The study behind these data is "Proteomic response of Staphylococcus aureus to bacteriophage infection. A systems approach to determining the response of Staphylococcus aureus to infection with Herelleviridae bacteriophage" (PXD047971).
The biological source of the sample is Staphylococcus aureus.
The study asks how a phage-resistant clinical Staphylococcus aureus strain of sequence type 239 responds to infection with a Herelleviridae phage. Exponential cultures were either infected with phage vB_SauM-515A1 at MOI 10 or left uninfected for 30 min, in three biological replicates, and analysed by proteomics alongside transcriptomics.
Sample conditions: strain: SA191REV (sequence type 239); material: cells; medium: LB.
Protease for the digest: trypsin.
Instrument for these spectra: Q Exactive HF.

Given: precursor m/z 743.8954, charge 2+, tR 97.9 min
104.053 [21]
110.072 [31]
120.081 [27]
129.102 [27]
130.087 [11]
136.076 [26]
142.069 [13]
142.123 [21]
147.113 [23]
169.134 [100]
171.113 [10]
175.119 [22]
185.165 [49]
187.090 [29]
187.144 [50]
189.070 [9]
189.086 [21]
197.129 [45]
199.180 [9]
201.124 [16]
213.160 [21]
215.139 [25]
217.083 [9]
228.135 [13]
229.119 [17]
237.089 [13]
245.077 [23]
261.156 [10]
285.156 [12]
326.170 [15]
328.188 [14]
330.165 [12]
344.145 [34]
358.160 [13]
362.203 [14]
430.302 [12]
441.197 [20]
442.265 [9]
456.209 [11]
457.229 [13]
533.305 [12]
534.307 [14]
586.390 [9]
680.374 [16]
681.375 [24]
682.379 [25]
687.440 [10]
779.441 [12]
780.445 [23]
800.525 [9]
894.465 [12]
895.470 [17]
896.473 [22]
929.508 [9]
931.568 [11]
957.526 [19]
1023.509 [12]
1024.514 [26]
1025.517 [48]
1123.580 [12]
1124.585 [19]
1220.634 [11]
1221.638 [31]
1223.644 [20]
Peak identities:
ion	m/z
y1	175.119
y8	929.508
b2	215.139
b3	330.165
b2-H2O	197.129
a2	187.144
Sequences that fit:
1. TIDVELEVGEQVR (0.90)
Modifications: none | Chemical formula: C63H107N17O24 | Calculated monoisotopic mass: 1485.7675 Da | Bond coverage: 4 of 12 | Organism: Staphylococcus aureus | Measured neutral mass: 1485.776 Da | Order not fixed by the main ion series: T1-I2, V4-E5, L6-V12